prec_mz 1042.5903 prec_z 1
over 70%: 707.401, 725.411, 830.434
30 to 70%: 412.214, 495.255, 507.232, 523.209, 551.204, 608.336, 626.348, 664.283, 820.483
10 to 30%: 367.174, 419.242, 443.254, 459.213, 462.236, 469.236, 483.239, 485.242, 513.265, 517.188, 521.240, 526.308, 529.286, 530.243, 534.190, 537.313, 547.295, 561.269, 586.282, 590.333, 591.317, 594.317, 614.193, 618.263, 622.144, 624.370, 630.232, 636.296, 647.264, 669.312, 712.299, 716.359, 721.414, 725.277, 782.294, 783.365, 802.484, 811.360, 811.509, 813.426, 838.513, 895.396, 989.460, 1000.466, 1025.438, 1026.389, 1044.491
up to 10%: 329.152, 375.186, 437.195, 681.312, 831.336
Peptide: VLPSVQTIW
Certainty: almost certain, 99%
Runners-up: none
Modifications: none
Elemental formula: C50H79N11O13
Calculated mass: 1041.5859 Da
Mass error: -2.7 ppm
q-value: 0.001
Protein match: Caveolin-2 (CAV2, P51636)
What each peak is: 419.242: y3; 513.265: int. PSVQT; 529.286: y4-H2O; 530.243: y4-NH3; 547.295: y4; 624.370: b6; 626.348: int. PSVQTI; 707.401: b7-H2O; 716.359: y6-NH3; 725.411: b7; 813.426: y7-NH3; 820.483: b8-H2O; 830.434: y7; 838.513: b8

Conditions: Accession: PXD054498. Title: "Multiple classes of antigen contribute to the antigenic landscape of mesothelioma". The sample analysed here came from Homo sapiens. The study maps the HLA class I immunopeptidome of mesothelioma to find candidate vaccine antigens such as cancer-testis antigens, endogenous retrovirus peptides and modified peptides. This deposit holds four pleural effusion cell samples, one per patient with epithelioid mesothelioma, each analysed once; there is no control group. Experimental condition: material: pleural effusion cells; clinical group: epithelioid malignant pleural mesothelioma; extract: HLA class I peptides (W6/32 immunoprecipitation). No protease step here; the peptides were measured undigested. Source instrument: Bruker Daltonics timsTOF series.